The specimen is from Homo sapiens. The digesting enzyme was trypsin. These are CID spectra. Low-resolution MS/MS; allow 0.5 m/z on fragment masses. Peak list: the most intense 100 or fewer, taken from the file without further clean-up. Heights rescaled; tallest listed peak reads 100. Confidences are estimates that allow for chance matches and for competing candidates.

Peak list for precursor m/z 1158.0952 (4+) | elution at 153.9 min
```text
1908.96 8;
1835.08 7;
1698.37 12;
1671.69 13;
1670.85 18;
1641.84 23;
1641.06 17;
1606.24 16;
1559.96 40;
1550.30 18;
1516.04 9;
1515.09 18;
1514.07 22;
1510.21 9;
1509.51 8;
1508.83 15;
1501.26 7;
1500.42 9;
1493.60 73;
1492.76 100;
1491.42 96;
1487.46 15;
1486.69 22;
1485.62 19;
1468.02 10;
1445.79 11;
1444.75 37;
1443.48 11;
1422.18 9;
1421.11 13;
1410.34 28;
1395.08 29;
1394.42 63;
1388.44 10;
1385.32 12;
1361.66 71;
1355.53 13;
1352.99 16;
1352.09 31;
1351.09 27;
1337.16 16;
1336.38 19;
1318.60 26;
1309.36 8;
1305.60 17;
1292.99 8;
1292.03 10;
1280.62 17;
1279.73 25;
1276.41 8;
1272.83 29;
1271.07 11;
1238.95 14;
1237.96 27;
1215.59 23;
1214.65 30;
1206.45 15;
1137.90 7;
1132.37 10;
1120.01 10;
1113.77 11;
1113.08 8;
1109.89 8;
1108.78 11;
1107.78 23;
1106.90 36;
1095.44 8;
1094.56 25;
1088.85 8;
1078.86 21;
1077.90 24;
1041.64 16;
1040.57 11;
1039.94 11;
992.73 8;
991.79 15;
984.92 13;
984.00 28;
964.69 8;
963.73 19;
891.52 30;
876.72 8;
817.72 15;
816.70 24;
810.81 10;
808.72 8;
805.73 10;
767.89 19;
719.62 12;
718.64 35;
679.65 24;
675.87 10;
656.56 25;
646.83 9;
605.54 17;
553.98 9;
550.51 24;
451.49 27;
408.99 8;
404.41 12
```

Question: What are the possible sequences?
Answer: [TMTpro]-VSNISADDMLYTETDLEESMDK[TMTpro]IETINFHEVK[TMTpro]
Probability: 0.99

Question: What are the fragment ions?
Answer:
404.41 b(1)
408.99 y(4)++
451.49 y(1)
550.51 y(2)
605.54 b(3)
646.83 y(8)++
679.65 y(3)
718.64 b(4)
719.62 b(4) M+1
767.89 y(10)++
805.73 b(5)
816.70 y(4)
817.72 y(4) M+1
876.72 b(6)
963.73 y(5)
964.69 y(5) M+1
984.00 y(11)++
991.79 b(7)
992.73 b(7) M+1
1077.90 y(6)
1078.86 y(6) M+1
1088.85 b(8)-H2O
1106.90 b(8)
1107.78 b(8) M+1
1237.96 b(9)
1238.95 b(9) M+1
1292.03 y(8)
1292.99 y(8) M+1
1351.09 b(10)
1421.11 y(9)
1422.18 y(9) M+1
1514.07 b(11)
1515.09 b(11) M+1

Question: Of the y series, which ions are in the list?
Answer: y1, y2, y3, y4, y5, y6, y8, y9, y10 and y11.

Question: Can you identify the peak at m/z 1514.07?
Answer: That's b(11) at m/z 1514.07, in other words the first 11 residues (VSNISADDMLY), charge 1+.

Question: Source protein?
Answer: Cleavage and polyadenylation specificity factor subunit 3 (CPSF3, Q9UKF6), residues 113 to 144.

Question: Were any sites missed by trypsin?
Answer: Yes; the enzyme missed 1, after K22.